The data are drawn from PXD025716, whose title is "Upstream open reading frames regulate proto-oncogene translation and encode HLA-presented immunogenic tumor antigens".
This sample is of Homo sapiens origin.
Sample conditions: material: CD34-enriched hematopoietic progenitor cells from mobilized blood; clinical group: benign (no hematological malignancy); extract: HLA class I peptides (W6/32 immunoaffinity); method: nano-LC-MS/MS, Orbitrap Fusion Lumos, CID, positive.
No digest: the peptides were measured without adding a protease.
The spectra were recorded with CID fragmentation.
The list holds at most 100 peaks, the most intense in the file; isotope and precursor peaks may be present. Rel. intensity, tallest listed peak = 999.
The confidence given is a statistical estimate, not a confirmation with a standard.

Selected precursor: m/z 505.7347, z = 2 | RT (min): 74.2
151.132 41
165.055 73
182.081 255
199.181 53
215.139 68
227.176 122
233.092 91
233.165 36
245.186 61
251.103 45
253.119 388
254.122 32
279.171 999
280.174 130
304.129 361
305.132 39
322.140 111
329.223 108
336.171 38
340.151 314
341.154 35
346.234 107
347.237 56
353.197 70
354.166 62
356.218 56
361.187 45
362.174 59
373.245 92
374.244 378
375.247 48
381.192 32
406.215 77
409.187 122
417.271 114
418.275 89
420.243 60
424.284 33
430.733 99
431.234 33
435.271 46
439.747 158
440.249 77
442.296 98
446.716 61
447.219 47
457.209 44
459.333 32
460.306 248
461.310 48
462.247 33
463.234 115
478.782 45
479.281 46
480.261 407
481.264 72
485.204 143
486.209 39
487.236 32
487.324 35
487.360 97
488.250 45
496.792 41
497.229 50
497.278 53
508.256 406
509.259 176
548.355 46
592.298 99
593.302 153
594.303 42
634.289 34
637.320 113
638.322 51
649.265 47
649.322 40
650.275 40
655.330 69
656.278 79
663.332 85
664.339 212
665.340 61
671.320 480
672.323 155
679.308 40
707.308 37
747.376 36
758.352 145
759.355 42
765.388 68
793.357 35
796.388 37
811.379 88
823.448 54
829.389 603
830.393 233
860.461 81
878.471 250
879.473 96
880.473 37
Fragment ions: y1 +Y at 182.08, y2 +A at 253.12, y3 +S at 340.15, y6 +GFY at 707.31, b4 at 361.19, b5 +F at 508.26, b6 +Y at 671.32, b7 +S at 758.35, b8 +A at 829.39, y3-H2O at 322.14, y4-H2O at 485.20, b8-H2O at 811.38, a5 at 480.26, y2 13C at 254.12, y3 13C at 341.15, a5 13C at 481.26, y4-H2O 13C at 486.21, b5 13C at 509.26, b6 13C at 672.32, b7 13C at 759.36, b8 13C at 830.39
Plausible peptides:
#1 FGVGFYSAY (99%)
Mass error: +0.3 ppm; Backbone bonds with an ion: 6 of 8; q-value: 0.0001; Neutral mass: 1009.455 Da; Residues whose order the peaks leave open: F1-V3
Probable co-eluting peptide: IYSEVATLI (2+), giving y2 at 245.19, y3 at 346.23, y4 at 417.27, b5 at 592.30, b6 at 663.33